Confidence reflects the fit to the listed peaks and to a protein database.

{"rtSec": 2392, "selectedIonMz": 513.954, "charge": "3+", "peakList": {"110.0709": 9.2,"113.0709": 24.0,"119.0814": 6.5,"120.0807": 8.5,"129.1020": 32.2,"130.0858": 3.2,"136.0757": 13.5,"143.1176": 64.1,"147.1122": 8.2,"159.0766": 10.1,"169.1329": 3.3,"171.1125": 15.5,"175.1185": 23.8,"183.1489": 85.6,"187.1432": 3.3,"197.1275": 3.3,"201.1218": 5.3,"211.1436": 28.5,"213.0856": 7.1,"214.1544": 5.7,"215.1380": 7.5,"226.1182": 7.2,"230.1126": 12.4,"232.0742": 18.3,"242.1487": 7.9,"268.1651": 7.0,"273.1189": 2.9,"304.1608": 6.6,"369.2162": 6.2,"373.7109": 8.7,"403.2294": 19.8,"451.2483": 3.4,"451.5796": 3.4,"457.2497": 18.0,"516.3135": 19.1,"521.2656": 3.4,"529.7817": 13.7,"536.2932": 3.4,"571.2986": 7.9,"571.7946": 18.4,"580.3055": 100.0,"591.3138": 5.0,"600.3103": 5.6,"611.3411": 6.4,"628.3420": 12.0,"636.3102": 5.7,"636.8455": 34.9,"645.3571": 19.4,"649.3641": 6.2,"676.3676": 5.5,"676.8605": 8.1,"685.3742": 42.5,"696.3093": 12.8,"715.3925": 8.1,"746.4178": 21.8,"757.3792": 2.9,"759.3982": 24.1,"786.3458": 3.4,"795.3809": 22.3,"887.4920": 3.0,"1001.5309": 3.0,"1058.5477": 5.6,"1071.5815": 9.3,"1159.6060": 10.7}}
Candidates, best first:
- GLPITGNKNELVER [very high]
Modified residues: none
Share of listed intensity explained: 66%
Protein's organism: Nasonia vitripennis
Precursor neutral mass: 1538.840 Da
Stretches of unproven order: G1-L2
Annotated peaks:
ion	m/z
a2	143.1176
internal TG	159.0766
b2	171.1125
y1	175.1185
internal LP-CO	183.1489
internal IT-CO	187.1432
internal IT-H2O	197.1275
internal LP	211.1436
internal IT	215.1380
b3	268.1651
internal TGN	273.1189
y2	304.1608
y3	403.2294
y12^3	457.2497
y4	516.3135
y9-NH3^2	521.2656
y9^2	529.7817
y10-H2O^2	571.2986
y10-NH3^2	571.7946
y10^2	580.3055
y11^2	636.8455
y5	645.3571
y12-H2O^2	676.3676
y12-NH3^2	676.8605
y12^2	685.3742
y6	759.3982
y7	887.4920
y8	1001.5309
y9	1058.5477
y10	1159.6060

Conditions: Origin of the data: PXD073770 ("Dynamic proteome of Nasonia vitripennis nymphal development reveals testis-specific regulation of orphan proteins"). The sample was taken from Nasonia vitripennis. Digest: trypsin. Measurements were performed with Q Exactive HF as the instrument.